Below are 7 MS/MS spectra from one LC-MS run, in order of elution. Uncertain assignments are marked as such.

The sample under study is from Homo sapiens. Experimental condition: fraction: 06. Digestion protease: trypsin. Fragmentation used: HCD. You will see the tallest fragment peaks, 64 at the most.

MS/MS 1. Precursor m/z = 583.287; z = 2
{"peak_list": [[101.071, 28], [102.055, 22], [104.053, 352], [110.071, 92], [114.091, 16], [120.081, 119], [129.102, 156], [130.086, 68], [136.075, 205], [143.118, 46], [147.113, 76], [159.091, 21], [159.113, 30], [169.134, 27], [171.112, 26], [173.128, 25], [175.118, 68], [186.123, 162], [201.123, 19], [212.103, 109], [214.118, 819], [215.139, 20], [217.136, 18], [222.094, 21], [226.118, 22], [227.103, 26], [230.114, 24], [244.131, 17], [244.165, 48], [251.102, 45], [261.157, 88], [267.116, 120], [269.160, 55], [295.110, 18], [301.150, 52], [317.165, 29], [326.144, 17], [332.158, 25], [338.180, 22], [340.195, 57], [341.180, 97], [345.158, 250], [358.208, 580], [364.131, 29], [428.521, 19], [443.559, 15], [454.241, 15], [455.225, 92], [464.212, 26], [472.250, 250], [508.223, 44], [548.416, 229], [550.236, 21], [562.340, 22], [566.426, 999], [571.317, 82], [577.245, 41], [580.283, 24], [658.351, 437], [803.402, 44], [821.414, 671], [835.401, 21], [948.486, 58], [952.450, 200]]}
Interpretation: (carb)-GLMYSVNPNK [near certain]
Formula: C50H80N14O16S; Cleavages seen: 8 of 9
What each peak is: imm. M 104.053 | y1-H2O 129.102 | y1-NH3 130.086 | imm. Y 136.075 | y1 147.113 | a2 186.123 | NP internal 212.103 | b2 214.118 | y2-NH3 244.131 | YS internal 251.102 | y2 261.157 | MY-CO internal 267.116 | MY internal 295.110 | SVN internal 301.150 | a3 317.165 | NPN internal 326.144 | y3-H2O 340.195 | y3-NH3 341.180 | b3 345.158 | y3 358.208 | y4-H2O 454.241 | y4-NH3 455.225 | YSVN internal 464.212 | y4 472.250 | b4 508.223 | y5 571.317 | b5-H2O 577.245 | y6 658.351 | y7-H2O 803.402 | y7 821.414 | y8 952.450

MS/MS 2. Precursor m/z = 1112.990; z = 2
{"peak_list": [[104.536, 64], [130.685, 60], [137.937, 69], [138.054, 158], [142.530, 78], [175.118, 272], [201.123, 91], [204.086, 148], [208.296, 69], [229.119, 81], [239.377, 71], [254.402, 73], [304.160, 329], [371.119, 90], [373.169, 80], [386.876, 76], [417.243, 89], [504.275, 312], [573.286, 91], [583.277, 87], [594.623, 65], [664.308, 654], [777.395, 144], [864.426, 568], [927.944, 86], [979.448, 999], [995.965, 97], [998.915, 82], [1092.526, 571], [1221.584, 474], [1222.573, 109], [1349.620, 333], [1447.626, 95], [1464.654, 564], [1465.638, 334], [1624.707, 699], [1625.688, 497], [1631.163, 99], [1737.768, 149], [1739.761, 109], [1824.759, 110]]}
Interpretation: VEN(deam)GSLC(cam)DQEIDSIC(cam)SIER [near certain]
Formula: C88H145N25O38S2; Cleavages seen: 15 of 18
What each peak is: y1 175.118 | a2 201.123 | b2 229.119 | y2 304.160 | N(deam)GSL internal 373.169 | y3 417.243 | y4 504.275 | b6-H2O 583.277 | y5 664.308 | y6 777.395 | y7 864.426 | y8 979.448 | y17++ 998.915 | y9 1092.526 | y10 1221.584 | y11 1349.620 | y12-NH3 1447.626 | y12 1464.654 | y13 1624.707 | y14 1737.768

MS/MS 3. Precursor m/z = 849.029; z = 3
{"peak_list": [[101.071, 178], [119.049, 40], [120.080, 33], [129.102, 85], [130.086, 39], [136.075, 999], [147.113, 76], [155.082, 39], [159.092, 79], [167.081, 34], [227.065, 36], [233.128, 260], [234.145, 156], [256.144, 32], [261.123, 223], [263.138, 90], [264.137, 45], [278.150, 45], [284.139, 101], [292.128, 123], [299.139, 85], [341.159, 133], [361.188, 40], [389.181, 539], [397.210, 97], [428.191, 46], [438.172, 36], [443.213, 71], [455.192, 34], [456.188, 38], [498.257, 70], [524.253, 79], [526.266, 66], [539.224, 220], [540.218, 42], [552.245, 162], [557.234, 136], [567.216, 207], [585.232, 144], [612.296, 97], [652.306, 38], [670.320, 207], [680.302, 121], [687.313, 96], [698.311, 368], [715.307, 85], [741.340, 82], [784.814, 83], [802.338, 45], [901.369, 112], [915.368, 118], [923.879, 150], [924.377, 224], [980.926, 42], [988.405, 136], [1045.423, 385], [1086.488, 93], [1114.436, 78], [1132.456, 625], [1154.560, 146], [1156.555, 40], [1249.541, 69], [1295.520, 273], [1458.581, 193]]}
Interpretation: EDGPWIPYQYYSGSC(cam)ENTYSK as its M+1 isotope [very likely]
Formula: C114H154N26O39S; Cleavages seen: 14 of 20
What each peak is: imm. Q 101.071 | y1-H2O 129.102 | y1-NH3 130.086 | imm. Y 136.075 | y1 147.113 | GP internal 155.082 | imm. W 159.092 | b2-H2O 227.065 | PY-CO internal 233.128 | y2 234.145 | PW-CO internal 256.144 | PY internal 261.123 | PW internal 284.139 | YQ internal 292.128 | GPW internal 341.159 | PYQ internal 389.181 | y3 397.210 | YQY internal 455.192 | DGPW internal 456.188 | y4 498.257 | PYQY internal 552.245 | a5 557.234 | b5-H2O 567.216 | b5 585.232 | y5 612.296 | a6 670.320 | b6-H2O 680.302 | b6 698.311 | PYQYY internal 715.307 | y6 741.340 | y13-H2O++ 784.814 | PYQYYS internal 802.338 | y7 901.369 | y15-NH3++ 915.368 | y15++ 923.879 | y15++ isotope 924.377 | y8 988.405 | y9 1045.423 | b9 1086.488 | y10-H2O 1114.436 | y10 1132.456 | b10 1249.541 | y11 1295.520 | y12 1458.581

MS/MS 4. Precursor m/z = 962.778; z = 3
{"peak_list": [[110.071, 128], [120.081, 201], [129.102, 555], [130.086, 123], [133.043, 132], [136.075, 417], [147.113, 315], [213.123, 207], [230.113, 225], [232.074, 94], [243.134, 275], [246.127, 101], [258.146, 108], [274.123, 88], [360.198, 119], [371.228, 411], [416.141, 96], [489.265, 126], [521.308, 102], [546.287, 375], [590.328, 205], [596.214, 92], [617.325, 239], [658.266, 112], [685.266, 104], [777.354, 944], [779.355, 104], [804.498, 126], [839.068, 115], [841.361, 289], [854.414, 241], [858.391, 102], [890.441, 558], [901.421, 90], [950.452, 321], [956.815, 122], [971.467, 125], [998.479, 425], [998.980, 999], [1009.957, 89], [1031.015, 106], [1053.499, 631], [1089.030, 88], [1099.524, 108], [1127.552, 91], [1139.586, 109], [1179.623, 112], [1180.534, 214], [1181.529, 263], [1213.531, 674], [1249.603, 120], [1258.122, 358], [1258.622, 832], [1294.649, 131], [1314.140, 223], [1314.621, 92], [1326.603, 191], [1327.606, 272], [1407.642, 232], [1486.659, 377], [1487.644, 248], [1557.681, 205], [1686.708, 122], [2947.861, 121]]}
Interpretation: LENEGDSLLQTQAC(cam)LC(cam)YIC(cam)AGNVEK as its M+1 isotope [very likely]
Formula: C119H193N33O44S3; Cleavages seen: 15 of 24
What each peak is: y1-H2O 129.102 | y1-NH3 130.086 | imm. C(cam) 133.043 | imm. Y 136.075 | y1 147.113 | QT internal 230.113 | AC(cam) internal 232.074 | b2 243.134 | C(cam)L-CO internal 246.127 | y2-H2O 258.146 | C(cam)L internal 274.123 | NEGD internal 416.141 | y4 489.265 | y5 546.287 | y6 617.325 | b6 658.266 | y7 777.354 | b8-NH3 841.361 | b8 858.391 | y8 890.441 | b9 971.467 | y9 1053.499 | b10 1099.524 | y10 1213.531 | y12 1486.659 | y13 1557.681

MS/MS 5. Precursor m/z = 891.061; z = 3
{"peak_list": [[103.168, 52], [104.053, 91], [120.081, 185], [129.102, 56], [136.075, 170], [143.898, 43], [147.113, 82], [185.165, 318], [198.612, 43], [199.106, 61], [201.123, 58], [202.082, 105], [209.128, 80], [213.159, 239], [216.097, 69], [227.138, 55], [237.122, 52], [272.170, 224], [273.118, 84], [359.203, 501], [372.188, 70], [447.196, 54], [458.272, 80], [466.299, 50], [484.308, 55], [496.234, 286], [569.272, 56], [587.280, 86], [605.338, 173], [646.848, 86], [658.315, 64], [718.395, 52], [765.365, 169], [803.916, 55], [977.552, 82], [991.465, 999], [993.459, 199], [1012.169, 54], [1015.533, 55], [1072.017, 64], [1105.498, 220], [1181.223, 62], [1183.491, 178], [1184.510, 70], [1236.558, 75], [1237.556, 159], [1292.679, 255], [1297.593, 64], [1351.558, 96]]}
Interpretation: NSASQVASSLENMDMNPEC(cam)FVSPR as its M+1 isotope [very likely]
Formula: C108H172N32O41S3; Cleavages seen: 13 of 23
What each peak is: imm. M 104.053 | imm. F 120.081 | SL internal 201.123 | b2 202.082 | SQ internal 216.097 | y2 272.170 | b3 273.118 | y3 359.203 | y4 458.272 | y8++ 496.234 | b6-H2O 569.272 | b6 587.280 | y5 605.338 | b7 658.315 | y6 765.365 | y8 991.465 | y9 1105.498 | y10 1236.558 | y10 isotope 1237.556 | y11 1351.558

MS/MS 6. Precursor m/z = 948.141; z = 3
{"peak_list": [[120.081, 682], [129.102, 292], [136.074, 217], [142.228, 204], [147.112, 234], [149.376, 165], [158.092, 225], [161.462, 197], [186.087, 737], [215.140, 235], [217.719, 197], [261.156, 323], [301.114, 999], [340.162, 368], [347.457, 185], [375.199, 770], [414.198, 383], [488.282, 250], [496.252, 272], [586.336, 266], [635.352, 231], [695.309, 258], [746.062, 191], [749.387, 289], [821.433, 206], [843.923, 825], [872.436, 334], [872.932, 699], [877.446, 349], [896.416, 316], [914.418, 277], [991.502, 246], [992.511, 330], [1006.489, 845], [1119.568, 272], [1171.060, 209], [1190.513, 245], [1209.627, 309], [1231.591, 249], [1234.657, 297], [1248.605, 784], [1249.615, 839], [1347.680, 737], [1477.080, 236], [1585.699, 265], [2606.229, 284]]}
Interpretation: NADIDQVASLAGPGGQVEIEQNFLNNK as its M+1 isotope [very likely]
Formula: C121H193N35O44; Cleavages seen: 17 of 26
What each peak is: imm. F 120.081 | y1-H2O 129.102 | y1 147.112 | a2 158.092 | b2 186.087 | y2 261.156 | b3 301.114 | PGGQ internal 340.162 | y3 375.199 | b4 414.198 | y4 488.282 | y5 635.352 | y6 749.387 | y15++ 843.923 | y16++ 872.436 | y16++ isotope 872.932 | y7 877.446 | b9-H2O 896.416 | b9 914.418 | y8 1006.489 | y9 1119.568 | y10-NH3 1231.591 | y10 1248.605 | y10 isotope 1249.615 | y11 1347.680

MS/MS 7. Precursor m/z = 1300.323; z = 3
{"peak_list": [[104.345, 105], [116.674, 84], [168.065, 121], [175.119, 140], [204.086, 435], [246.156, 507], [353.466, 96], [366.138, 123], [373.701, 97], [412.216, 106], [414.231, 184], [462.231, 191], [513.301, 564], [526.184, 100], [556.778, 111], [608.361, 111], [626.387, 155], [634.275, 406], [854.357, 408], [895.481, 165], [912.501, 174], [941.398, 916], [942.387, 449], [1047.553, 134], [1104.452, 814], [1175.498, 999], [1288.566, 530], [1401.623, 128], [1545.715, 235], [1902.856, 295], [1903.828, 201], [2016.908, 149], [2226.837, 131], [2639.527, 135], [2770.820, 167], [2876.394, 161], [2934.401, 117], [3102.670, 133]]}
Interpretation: ALTQVLSQANTGGVQSTLLLNNEGSLLAYSGYGDTDAR as its M+1 isotope [likely]; or ALTQVLSQANTGGVQSTLLLN(deam)NEGSLLAYSGYGDTDAR [long shot]; or ALTQVLSQANTGGVQSTLLLNN(deam)EGSLLAYSGYGDTDAR [long shot]
What each peak is, assuming the first: y1 175.119 | y2 246.156 | b4 414.231 | y4 462.231 | b5 513.301 | b6 626.387 | y6 634.275 | y8 854.357 | b9-NH3 895.481 | b9 912.501 | y9 941.398 | y10 1104.452 | y11 1175.498 | y12 1288.566 | y15 1545.715 | y18 1902.856